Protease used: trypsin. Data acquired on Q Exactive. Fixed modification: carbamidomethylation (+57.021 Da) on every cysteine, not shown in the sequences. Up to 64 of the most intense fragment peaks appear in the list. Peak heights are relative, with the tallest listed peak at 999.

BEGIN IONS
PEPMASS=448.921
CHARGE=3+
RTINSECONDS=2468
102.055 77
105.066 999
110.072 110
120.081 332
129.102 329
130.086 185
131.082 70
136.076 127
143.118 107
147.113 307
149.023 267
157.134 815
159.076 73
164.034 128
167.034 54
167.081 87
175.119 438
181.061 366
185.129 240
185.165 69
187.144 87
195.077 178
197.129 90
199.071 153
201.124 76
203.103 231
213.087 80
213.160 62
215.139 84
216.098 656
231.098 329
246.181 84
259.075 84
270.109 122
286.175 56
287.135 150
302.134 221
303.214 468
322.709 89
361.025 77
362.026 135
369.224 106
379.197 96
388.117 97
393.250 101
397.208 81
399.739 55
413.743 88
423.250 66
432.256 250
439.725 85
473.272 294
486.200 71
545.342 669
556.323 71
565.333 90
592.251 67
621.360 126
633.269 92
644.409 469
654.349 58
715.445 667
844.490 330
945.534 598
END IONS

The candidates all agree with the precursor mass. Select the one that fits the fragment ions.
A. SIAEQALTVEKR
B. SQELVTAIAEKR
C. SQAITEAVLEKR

C fits best.

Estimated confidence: 0.99
Fragment ions: 102.055 imm(E) | 157.134 internal AI-CO | 175.119 y1 | 185.129 internal AI | 185.165 internal VL-CO | 187.144 internal IT-CO | 197.129 internal IT-H2O | 199.071 b2-NH3 | 203.103 internal TE-CO | 213.087 internal TE-H2O | 213.160 internal VL | 215.139 internal IT | 216.098 b2 | 231.098 internal TE | 270.109 b3-NH3 | 286.175 internal AIT | 287.135 b3 | 302.134 internal TEA | 303.214 y2 | 322.709 y5(2+) | 413.743 y7-H2O(2+) | 432.256 y3 | 473.272 y8(2+) | 545.342 y4 | 556.323 y10-H2O(2+) | 565.333 y10(2+) | 644.409 y5 | 715.445 y6 | 844.490 y7 | 945.534 y8